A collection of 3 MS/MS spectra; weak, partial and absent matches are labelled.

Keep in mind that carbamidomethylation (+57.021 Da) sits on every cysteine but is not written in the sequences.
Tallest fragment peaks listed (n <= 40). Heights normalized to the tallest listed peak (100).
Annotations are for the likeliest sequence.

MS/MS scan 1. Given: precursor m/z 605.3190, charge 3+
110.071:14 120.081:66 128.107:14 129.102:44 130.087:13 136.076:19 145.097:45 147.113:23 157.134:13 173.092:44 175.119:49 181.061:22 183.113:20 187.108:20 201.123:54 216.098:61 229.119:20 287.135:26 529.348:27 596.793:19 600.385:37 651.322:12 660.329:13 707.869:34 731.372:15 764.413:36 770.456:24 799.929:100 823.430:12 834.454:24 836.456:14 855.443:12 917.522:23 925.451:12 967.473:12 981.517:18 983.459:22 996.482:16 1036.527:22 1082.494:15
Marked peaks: 175.119 [y(1)], 660.329 [y(5)], 731.372 [y(6)], 651.322 [y(11)^2], 707.869 [y(12)^2], 764.413 [y(13)^2], 799.929 [y(14)^2], 216.098 [b(2)], 287.135 [b(3)], 855.443 [y(15)-NH3^2]
Rank 1: SQALLERDGLAEEVQR
Certainty: 0.90
Cleavages seen: 7 of 15; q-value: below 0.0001; Protein match: Alpha-internexin (INA, Q16352); Residues the ladder does not order: S1-Q2, E6-L10, E12-Q15

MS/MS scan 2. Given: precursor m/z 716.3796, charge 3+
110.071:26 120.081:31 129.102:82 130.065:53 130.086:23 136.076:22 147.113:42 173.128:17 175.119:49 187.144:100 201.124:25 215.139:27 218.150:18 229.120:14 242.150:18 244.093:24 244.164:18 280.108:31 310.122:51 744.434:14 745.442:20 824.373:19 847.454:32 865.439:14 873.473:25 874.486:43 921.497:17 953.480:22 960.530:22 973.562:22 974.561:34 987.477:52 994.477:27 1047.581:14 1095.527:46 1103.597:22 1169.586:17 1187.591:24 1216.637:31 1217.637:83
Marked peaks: 147.113 [y(1)], 218.150 [y(2)], 847.454 [y(8)], 960.530 [y(9)], 1047.581 [y(10)], 229.120 [b(2)], 987.477 [b(9)], 1187.591 [b(11)], 865.439 [b(16)^2], 129.102 [y(1)-H2O], 130.086 [y(1)-NH3], 1169.586 [b(11)-H2O], 201.124 [a(2)]
Rank 1: LDSTRLEGDLSLADKDVTAK
Certainty: 0.90
Cleavages seen: 8 of 19; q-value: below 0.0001; Protein match: Protein AHNAK2 (AHNAK2, Q8IVF2); Residues the ladder does not order: L1-D2, S3-D9, A13-D16, V17-T18

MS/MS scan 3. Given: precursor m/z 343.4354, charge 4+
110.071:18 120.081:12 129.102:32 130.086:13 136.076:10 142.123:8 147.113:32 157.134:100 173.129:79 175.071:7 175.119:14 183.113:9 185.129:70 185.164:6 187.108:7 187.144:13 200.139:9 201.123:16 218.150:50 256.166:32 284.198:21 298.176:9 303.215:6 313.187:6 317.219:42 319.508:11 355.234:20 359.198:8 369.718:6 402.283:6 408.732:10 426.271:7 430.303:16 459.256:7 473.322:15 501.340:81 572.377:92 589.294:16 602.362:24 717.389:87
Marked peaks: 175.119 [y(1)], 303.215 [y(2)], 319.508 [y(8)^3], 200.139 [y(3)-NH3^2], 175.071 [a(2)], 110.071 [immonium H]
Rank 1: DSIVHQAGM(+15.99)LKR
Certainty: 0.60

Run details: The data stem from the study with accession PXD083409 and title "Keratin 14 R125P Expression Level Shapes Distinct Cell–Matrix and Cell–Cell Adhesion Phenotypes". The sample under study is from Homo sapiens. Cells grown 72 h, crosslinked with DTBP, lysed in RIPA, cell bodies washed off, adhesion complexes scraped, acetone-precipitated, in-gel trypsin digested; nanoLC-MS/MS (UltiMate 3000, Q Exactive HF, 60 min gradient), Mascot/Scaffold spectral counting. The sample: material: integrin adhesion complexes from keratinocytes; time: 72 h culture; extract: DTBP-crosslinked integrin adhesion complex isolation, in-gel trypsin digestion. Digested with trypsin. The mass spectrometer used for acquisition was Q Exactive HF.